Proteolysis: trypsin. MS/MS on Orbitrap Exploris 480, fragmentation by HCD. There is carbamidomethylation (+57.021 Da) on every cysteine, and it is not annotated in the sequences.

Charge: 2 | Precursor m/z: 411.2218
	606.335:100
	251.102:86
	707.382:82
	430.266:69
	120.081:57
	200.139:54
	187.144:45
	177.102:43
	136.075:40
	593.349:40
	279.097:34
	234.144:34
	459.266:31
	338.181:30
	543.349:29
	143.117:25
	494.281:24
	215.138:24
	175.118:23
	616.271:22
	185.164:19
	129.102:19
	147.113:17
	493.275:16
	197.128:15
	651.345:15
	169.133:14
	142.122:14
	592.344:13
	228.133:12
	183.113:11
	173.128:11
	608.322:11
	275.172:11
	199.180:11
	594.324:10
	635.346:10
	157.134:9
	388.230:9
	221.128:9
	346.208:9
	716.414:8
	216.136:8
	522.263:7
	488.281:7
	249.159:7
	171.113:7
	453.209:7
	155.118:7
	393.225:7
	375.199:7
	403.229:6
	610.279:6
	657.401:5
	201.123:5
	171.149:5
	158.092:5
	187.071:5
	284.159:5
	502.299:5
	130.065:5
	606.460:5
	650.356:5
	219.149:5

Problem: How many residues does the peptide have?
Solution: It has 7 residues.

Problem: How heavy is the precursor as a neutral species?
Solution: 820.429 Da, calculated as (m/z − 1.00728) × 2.

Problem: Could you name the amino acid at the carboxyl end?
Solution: The residue is lysine (K).

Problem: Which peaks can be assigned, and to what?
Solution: 147.113 y1 +K; 234.144 y2 +S; 430.266 y4 +PV; 543.349 y5 +I; 279.097 b2 +DY; 129.102 y1-H2O; 216.136 y2-H2O; 251.102 a2; 284.159 int PVS; 136.075 imm(Y)

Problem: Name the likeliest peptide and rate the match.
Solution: {"DYIPVSK": 0.95}
Probable co-eluting peptide: NLVFAGAK, charge 2, m/z 410.24; its peaks: 228.133 b2; 275.172 y3; 346.208 y4; 493.275 y5; 592.344 y6